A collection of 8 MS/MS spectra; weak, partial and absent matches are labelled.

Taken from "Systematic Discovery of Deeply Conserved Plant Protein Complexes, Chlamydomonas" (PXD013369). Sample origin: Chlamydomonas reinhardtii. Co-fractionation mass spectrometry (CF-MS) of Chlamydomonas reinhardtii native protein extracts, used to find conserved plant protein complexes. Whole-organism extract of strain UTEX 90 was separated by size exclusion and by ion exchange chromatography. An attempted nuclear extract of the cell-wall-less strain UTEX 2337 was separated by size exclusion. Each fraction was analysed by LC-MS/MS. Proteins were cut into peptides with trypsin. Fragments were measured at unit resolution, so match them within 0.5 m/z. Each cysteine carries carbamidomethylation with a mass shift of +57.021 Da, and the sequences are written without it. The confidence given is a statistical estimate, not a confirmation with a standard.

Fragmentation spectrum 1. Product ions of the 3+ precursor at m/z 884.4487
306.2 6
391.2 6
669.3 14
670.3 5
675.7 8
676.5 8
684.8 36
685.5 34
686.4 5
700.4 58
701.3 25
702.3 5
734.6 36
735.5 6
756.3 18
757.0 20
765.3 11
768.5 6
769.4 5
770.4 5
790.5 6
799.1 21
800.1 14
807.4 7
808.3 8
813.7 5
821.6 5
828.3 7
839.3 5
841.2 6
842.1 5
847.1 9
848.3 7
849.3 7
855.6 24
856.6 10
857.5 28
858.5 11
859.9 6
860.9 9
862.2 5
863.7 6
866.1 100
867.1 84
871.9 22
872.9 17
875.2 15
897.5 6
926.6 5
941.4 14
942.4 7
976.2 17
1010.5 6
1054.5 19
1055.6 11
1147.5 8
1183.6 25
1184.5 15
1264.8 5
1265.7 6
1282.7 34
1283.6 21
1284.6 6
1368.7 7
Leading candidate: GIINDDEALLEVPATNGEVPPDFPK at M+1 [0.90]
Matched intensity: 40% | Protein's organism: Chlamydomonas reinhardtii
Assigned peaks:
306.2 6 n/a
391.2 6 y3
669.3 14 n/a
670.3 5 n/a
675.7 8 n/a
676.5 8 n/a
684.8 36 y13++
685.5 34 n/a
686.4 5 n/a
700.4 58 y6
701.3 25 y6 iso1
702.3 5 n/a
734.6 36 y14++
735.5 6 n/a
756.3 18 n/a
757.0 20 n/a
765.3 11 n/a
768.5 6 n/a
769.4 5 n/a
770.4 5 n/a
790.5 6 n/a
799.1 21 y15++
800.1 14 n/a
807.4 7 n/a
808.3 8 n/a
813.7 5 n/a
821.6 5 n/a
828.3 7 b8
839.3 5 n/a
841.2 6 n/a
842.1 5 n/a
847.1 9 n/a
848.3 7 n/a
849.3 7 n/a
855.6 24 y16++
856.6 10 n/a
857.5 28 n/a
858.5 11 n/a
859.9 6 n/a
860.9 9 n/a
862.2 5 n/a
863.7 6 n/a
866.1 100 n/a
867.1 84 n/a
871.9 22 n/a
872.9 17 n/a
875.2 15 n/a
897.5 6 n/a
926.6 5 b18++
941.4 14 b9
942.4 7 b9 iso1
976.2 17 b19++
1010.5 6 n/a
1054.5 19 b10
1055.6 11 b10 iso1
1147.5 8 n/a
1183.6 25 b11
1184.5 15 b11 iso1
1264.8 5 n/a
1265.7 6 b12-NH3
1282.7 34 b12
1283.6 21 b12 iso1
1284.6 6 n/a
1368.7 7 y13

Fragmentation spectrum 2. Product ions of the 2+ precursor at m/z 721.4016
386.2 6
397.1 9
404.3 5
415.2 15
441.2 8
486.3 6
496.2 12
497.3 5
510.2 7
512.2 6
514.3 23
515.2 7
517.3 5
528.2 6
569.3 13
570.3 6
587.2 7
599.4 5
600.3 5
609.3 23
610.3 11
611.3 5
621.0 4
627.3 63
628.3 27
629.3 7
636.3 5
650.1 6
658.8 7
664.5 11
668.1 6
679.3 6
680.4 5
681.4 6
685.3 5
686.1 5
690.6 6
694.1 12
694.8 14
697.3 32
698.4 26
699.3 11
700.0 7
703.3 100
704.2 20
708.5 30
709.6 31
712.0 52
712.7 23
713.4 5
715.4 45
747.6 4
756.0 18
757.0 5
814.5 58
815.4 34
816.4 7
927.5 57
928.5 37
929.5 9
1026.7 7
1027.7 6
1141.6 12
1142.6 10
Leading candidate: EAVDVLVPTLEQK at M+1 [0.99]
Matched intensity: 52% | Protein's organism: Chlamydomonas reinhardtii
Assigned peaks:
386.2 6 y3-H2O
397.1 9 b4-H2O
404.3 5 y3
415.2 15 b4
441.2 8 n/a
486.3 6 a5
496.2 12 b5-H2O
497.3 5 n/a
510.2 7 n/a
512.2 6 n/a
514.3 23 b5
515.2 7 b5 iso1
517.3 5 y4
528.2 6 n/a
569.3 13 n/a
570.3 6 n/a
587.2 7 n/a
599.4 5 a6
600.3 5 y5-H2O
609.3 23 b6-H2O
610.3 11 b6-H2O iso1
611.3 5 n/a
621.0 4 y11++
627.3 63 b6
628.3 27 b6 iso1
629.3 7 n/a
636.3 5 n/a
650.1 6 n/a
658.8 7 n/a
664.5 11 n/a
668.1 6 n/a
679.3 6 n/a
680.4 5 n/a
681.4 6 n/a
685.3 5 n/a
686.1 5 n/a
690.6 6 n/a
694.1 12 n/a
694.8 14 n/a
697.3 32 n/a
698.4 26 n/a
699.3 11 n/a
700.0 7 n/a
703.3 100 n/a
704.2 20 n/a
708.5 30 n/a
709.6 31 n/a
712.0 52 prec-H2O++
712.7 23 n/a
713.4 5 n/a
715.4 45 y6
747.6 4 n/a
756.0 18 n/a
757.0 5 n/a
814.5 58 y7
815.4 34 y7 iso1
816.4 7 n/a
927.5 57 y8
928.5 37 y8 iso1
929.5 9 n/a
1026.7 7 y9
1027.7 6 n/a
1141.6 12 y10
1142.6 10 y10 iso1

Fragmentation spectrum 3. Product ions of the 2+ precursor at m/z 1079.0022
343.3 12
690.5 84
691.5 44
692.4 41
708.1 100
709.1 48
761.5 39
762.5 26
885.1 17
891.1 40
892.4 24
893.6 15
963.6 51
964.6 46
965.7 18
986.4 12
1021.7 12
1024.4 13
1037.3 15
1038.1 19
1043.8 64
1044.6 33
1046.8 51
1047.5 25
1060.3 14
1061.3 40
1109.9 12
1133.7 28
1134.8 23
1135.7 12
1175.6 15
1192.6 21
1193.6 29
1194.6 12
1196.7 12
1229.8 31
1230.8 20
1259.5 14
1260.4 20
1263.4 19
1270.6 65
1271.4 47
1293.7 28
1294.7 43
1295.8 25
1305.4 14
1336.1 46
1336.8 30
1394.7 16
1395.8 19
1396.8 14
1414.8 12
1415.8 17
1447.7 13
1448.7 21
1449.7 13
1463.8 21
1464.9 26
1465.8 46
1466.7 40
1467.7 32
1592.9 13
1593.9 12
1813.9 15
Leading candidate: MGSTDAEGLCGIAMAPSYPVK at M+2 [0.90]
Matched intensity: 27% | Protein's organism: Chlamydomonas reinhardtii
Assigned peaks:
343.3 12 y3
690.5 84 y6
691.5 44 y6 iso1
692.4 41 n/a
708.1 100 n/a
709.1 48 n/a
761.5 39 y7
762.5 26 n/a
885.1 17 n/a
891.1 40 n/a
892.4 24 n/a
893.6 15 n/a
963.6 51 y9
964.6 46 n/a
965.7 18 n/a
986.4 12 n/a
1021.7 12 n/a
1024.4 13 n/a
1037.3 15 n/a
1038.1 19 n/a
1043.8 64 n/a
1044.6 33 n/a
1046.8 51 n/a
1047.5 25 n/a
1060.3 14 n/a
1061.3 40 n/a
1109.9 12 n/a
1133.7 28 y11
1134.8 23 y11 iso1
1135.7 12 n/a
1175.6 15 n/a
1192.6 21 b12
1193.6 29 n/a
1194.6 12 n/a
1196.7 12 n/a
1229.8 31 n/a
1230.8 20 n/a
1259.5 14 n/a
1260.4 20 n/a
1263.4 19 n/a
1270.6 65 n/a
1271.4 47 n/a
1293.7 28 y12
1294.7 43 n/a
1295.8 25 n/a
1305.4 14 n/a
1336.1 46 n/a
1336.8 30 n/a
1394.7 16 b14
1395.8 19 n/a
1396.8 14 n/a
1414.8 12 n/a
1415.8 17 n/a
1447.7 13 b15-H2O
1448.7 21 n/a
1449.7 13 n/a
1463.8 21 y14
1464.9 26 n/a
1465.8 46 b15
1466.7 40 b15 iso1
1467.7 32 n/a
1592.9 13 y15
1593.9 12 y15 iso1
1813.9 15 n/a

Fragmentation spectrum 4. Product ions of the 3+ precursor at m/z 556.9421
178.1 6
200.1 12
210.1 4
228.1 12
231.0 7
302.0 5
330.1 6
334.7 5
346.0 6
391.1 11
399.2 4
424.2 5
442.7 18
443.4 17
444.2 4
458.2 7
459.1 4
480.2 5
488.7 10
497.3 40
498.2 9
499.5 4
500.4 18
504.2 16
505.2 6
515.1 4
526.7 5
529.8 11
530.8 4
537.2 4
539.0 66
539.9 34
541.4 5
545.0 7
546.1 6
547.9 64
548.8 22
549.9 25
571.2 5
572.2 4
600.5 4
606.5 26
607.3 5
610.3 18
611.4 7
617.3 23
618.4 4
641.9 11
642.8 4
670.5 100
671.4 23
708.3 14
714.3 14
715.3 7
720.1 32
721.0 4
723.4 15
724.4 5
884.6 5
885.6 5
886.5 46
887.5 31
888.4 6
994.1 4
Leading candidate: N[Deamidated]DVGALVMVTGGHNAGR [0.98]
Matched intensity: 28% | Protein's organism: Chlamydomonas reinhardtii
Assigned peaks:
178.1 6 n/a
200.1 12 n/a
210.1 4 n/a
228.1 12 n/a
231.0 7 b2
302.0 5 a3
330.1 6 b3
334.7 5 n/a
346.0 6 n/a
391.1 11 n/a
399.2 4 n/a
424.2 5 n/a
442.7 18 n/a
443.4 17 n/a
444.2 4 n/a
458.2 7 b5
459.1 4 n/a
480.2 5 n/a
488.7 10 n/a
497.3 40 n/a
498.2 9 n/a
499.5 4 n/a
500.4 18 y10++
504.2 16 n/a
505.2 6 n/a
515.1 4 n/a
526.7 5 n/a
529.8 11 b11++
530.8 4 n/a
537.2 4 y5-NH3
539.0 66 n/a
539.9 34 n/a
541.4 5 n/a
545.0 7 n/a
546.1 6 n/a
547.9 64 n/a
548.8 22 n/a
549.9 25 y11++
571.2 5 b6
572.2 4 n/a
600.5 4 n/a
606.5 26 y12++
607.3 5 n/a
610.3 18 n/a
611.4 7 n/a
617.3 23 n/a
618.4 4 n/a
641.9 11 y13++
642.8 4 n/a
670.5 100 y14++ or b7
671.4 23 n/a
708.3 14 n/a
714.3 14 n/a
715.3 7 n/a
720.1 32 y15++
721.0 4 n/a
723.4 15 n/a
724.4 5 n/a
884.6 5 n/a
885.6 5 n/a
886.5 46 n/a
887.5 31 n/a
888.4 6 n/a
994.1 4 n/a

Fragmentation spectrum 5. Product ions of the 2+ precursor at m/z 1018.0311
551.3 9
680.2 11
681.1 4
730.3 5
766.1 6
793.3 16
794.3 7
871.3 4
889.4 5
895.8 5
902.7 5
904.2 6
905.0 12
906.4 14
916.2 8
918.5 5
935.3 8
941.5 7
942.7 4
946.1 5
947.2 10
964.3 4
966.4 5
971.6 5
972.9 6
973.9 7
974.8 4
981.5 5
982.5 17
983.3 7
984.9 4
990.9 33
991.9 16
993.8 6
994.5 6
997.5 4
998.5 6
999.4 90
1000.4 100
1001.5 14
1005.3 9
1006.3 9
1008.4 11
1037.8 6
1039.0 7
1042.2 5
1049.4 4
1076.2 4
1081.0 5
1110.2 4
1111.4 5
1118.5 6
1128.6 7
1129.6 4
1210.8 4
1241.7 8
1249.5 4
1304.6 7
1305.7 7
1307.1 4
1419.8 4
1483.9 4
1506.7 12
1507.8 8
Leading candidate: LLLGMSDGEVLLLEGTDMK at M+1 [0.99]
Matched intensity: 23% | Protein's organism: Chlamydomonas reinhardtii
Assigned peaks:
551.3 9 y5
680.2 11 y6
681.1 4 y6 iso1
730.3 5 b7
766.1 6 n/a
793.3 16 y7
794.3 7 y7 iso1
871.3 4 n/a
889.4 5 y8-NH3
895.8 5 n/a
902.7 5 n/a
904.2 6 n/a
905.0 12 n/a
906.4 14 y8
916.2 8 n/a
918.5 5 n/a
935.3 8 n/a
941.5 7 n/a
942.7 4 n/a
946.1 5 n/a
947.2 10 n/a
964.3 4 n/a
966.4 5 n/a
971.6 5 n/a
972.9 6 n/a
973.9 7 n/a
974.8 4 n/a
981.5 5 n/a
982.5 17 n/a
983.3 7 n/a
984.9 4 n/a
990.9 33 n/a
991.9 16 n/a
993.8 6 n/a
994.5 6 n/a
997.5 4 b10-H2O
998.5 6 n/a
999.4 90 n/a
1000.4 100 n/a
1001.5 14 n/a
1005.3 9 n/a
1006.3 9 n/a
1008.4 11 prec-H2O++
1037.8 6 n/a
1039.0 7 n/a
1042.2 5 n/a
1049.4 4 n/a
1076.2 4 n/a
1081.0 5 n/a
1110.2 4 n/a
1111.4 5 n/a
1118.5 6 y10
1128.6 7 b11
1129.6 4 b11 iso1
1210.8 4 n/a
1241.7 8 b12
1249.5 4 n/a
1304.6 7 y12
1305.7 7 y12 iso1
1307.1 4 n/a
1419.8 4 n/a
1483.9 4 b14
1506.7 12 y14
1507.8 8 y14 iso1

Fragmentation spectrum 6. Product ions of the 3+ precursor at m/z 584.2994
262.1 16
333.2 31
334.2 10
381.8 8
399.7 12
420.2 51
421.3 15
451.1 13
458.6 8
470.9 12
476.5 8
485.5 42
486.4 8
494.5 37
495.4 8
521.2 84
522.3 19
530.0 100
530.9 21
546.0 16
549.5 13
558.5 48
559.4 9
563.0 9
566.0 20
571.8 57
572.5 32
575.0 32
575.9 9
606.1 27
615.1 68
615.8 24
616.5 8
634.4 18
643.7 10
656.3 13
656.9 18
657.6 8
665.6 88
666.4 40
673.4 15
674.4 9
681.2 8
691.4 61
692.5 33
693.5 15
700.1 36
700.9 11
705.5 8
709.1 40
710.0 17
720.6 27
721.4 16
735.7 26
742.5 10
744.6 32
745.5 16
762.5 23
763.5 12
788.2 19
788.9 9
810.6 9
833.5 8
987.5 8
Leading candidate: AREELDTTAAGLTSASR at M+2 [0.99]
Matched intensity: 55% | Protein's organism: Chlamydomonas reinhardtii
Assigned peaks:
262.1 16 y2
333.2 31 y3
334.2 10 n/a
381.8 8 y8++
399.7 12 n/a
420.2 51 y4
421.3 15 y4 iso1
451.1 13 n/a
458.6 8 n/a
470.9 12 n/a
476.5 8 n/a
485.5 42 n/a
486.4 8 n/a
494.5 37 b9++
495.4 8 n/a
521.2 84 y5
522.3 19 y5 iso1
530.0 100 b10++
530.9 21 n/a
546.0 16 n/a
549.5 13 b11-H2O++
558.5 48 b11++
559.4 9 n/a
563.0 9 n/a
566.0 20 n/a
571.8 57 n/a
572.5 32 n/a
575.0 32 n/a
575.9 9 n/a
606.1 27 n/a
615.1 68 b12++
615.8 24 n/a
616.5 8 n/a
634.4 18 y6
643.7 10 n/a
656.3 13 n/a
656.9 18 n/a
657.6 8 n/a
665.6 88 b13++
666.4 40 n/a
673.4 15 y7-H2O
674.4 9 n/a
681.2 8 n/a
691.4 61 y7
692.5 33 y7 iso1
693.5 15 n/a
700.1 36 n/a
700.9 11 n/a
705.5 8 n/a
709.1 40 b14++
710.0 17 n/a
720.6 27 n/a
721.4 16 n/a
735.7 26 n/a
742.5 10 n/a
744.6 32 b15++
745.5 16 n/a
762.5 23 y8
763.5 12 y8 iso1
788.2 19 b16++
788.9 9 n/a
810.6 9 n/a
833.5 8 y9
987.5 8 b9

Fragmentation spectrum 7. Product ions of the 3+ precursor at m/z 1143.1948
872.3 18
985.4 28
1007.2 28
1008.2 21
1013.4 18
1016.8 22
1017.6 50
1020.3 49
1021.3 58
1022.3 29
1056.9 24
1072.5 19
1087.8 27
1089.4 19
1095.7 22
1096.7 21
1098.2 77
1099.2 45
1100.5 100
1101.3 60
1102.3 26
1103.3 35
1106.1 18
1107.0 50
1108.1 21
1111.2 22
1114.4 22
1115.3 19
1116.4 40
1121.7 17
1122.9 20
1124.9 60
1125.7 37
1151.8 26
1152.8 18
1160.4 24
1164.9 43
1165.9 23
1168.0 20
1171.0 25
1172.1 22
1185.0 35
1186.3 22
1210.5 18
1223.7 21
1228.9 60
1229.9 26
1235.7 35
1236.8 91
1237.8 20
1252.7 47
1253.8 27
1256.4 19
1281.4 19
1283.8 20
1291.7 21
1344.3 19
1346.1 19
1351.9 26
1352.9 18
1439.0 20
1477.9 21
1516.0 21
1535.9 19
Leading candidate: ELNPDIKDFDASCFTGTYVTGDIDEAYLQK at M+2 [0.35] or ELN[Deamidated]PDIKDFDASCFTGTYVTGDIDEAYLQK at M+1 [0.20] or ELNPDIKDFDASCFTGTYVTGDIDEAYLQ[Deamidated]K at M+1 [0.05]
Either deamidation, or the instrument picked a heavier isotope.
Assigned peaks for the leading candidate:
872.3 18 n/a
985.4 28 n/a
1007.2 28 n/a
1008.2 21 n/a
1013.4 18 n/a
1016.8 22 n/a
1017.6 50 n/a
1020.3 49 n/a
1021.3 58 n/a
1022.3 29 n/a
1056.9 24 n/a
1072.5 19 b9
1087.8 27 n/a
1089.4 19 n/a
1095.7 22 n/a
1096.7 21 n/a
1098.2 77 n/a
1099.2 45 n/a
1100.5 100 n/a
1101.3 60 n/a
1102.3 26 n/a
1103.3 35 n/a
1106.1 18 n/a
1107.0 50 n/a
1108.1 21 n/a
1111.2 22 n/a
1114.4 22 n/a
1115.3 19 n/a
1116.4 40 n/a
1121.7 17 n/a
1122.9 20 n/a
1124.9 60 n/a
1125.7 37 n/a
1151.8 26 n/a
1152.8 18 n/a
1160.4 24 n/a
1164.9 43 n/a
1165.9 23 n/a
1168.0 20 n/a
1171.0 25 n/a
1172.1 22 n/a
1185.0 35 n/a
1186.3 22 n/a
1210.5 18 n/a
1223.7 21 n/a
1228.9 60 n/a
1229.9 26 n/a
1235.7 35 n/a
1236.8 91 n/a
1237.8 20 n/a
1252.7 47 y11
1253.8 27 y11 iso1
1256.4 19 n/a
1281.4 19 n/a
1283.8 20 n/a
1291.7 21 n/a
1344.3 19 n/a
1346.1 19 n/a
1351.9 26 y12
1352.9 18 y12 iso1
1439.0 20 n/a
1477.9 21 n/a
1516.0 21 n/a
1535.9 19 n/a

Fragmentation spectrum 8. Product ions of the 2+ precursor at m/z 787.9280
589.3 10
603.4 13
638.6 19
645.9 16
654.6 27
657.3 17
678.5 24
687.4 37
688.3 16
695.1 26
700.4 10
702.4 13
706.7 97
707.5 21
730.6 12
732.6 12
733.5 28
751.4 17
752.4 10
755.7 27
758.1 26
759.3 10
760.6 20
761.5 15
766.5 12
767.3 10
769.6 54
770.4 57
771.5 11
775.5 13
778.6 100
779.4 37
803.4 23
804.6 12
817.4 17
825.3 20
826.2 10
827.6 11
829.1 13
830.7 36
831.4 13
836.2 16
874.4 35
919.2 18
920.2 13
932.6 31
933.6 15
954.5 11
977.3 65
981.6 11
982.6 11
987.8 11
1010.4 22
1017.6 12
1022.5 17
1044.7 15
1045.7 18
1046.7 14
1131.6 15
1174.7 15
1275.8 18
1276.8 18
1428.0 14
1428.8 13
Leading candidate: NALTELEAETQKVK at M+1 [0.99]
Matched intensity: 29% | Protein's organism: Chlamydomonas reinhardtii
Assigned peaks:
589.3 10 n/a
603.4 13 y5
638.6 19 y11++
645.9 16 n/a
654.6 27 n/a
657.3 17 n/a
678.5 24 n/a
687.4 37 n/a
688.3 16 n/a
695.1 26 y12++
700.4 10 n/a
702.4 13 n/a
706.7 97 n/a
707.5 21 n/a
730.6 12 y13++
732.6 12 y6
733.5 28 n/a
751.4 17 n/a
752.4 10 n/a
755.7 27 n/a
758.1 26 n/a
759.3 10 n/a
760.6 20 n/a
761.5 15 n/a
766.5 12 n/a
767.3 10 n/a
769.6 54 n/a
770.4 57 n/a
771.5 11 n/a
775.5 13 n/a
778.6 100 prec-H2O++
779.4 37 prec-NH3++
803.4 23 y7
804.6 12 y7 iso1
817.4 17 n/a
825.3 20 n/a
826.2 10 n/a
827.6 11 n/a
829.1 13 n/a
830.7 36 n/a
831.4 13 n/a
836.2 16 n/a
874.4 35 n/a
919.2 18 n/a
920.2 13 n/a
932.6 31 y8
933.6 15 y8 iso1
954.5 11 b9-NH3
977.3 65 n/a
981.6 11 n/a
982.6 11 n/a
987.8 11 n/a
1010.4 22 n/a
1017.6 12 n/a
1022.5 17 n/a
1044.7 15 n/a
1045.7 18 y9
1046.7 14 y9 iso1
1131.6 15 n/a
1174.7 15 y10
1275.8 18 y11
1276.8 18 n/a
1428.0 14 b13
1428.8 13 b13 iso1